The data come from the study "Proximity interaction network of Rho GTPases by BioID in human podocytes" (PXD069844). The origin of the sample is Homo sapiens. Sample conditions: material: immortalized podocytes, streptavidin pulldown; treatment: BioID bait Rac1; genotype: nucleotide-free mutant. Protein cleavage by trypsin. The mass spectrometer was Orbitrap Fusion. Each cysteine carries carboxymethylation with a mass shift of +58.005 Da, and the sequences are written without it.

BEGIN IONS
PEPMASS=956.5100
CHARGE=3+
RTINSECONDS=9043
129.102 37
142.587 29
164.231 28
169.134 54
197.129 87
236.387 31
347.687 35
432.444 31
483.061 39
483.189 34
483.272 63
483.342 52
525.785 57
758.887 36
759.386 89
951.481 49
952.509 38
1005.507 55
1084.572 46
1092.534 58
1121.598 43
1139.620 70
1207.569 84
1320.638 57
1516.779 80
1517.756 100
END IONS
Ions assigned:
ion	m/z
y8	1005.507
y9	1092.534
y10	1207.569
y11	1320.638
y13	1516.779
y13 2+	758.887
b12	1139.620
b10-H2O	951.481
b12-H2O	1121.598
Top candidate: QILGQLDGGSVAVLPVIDSTN[Ammonia-loss]QYLLDR
Estimated confidence: very low, 30%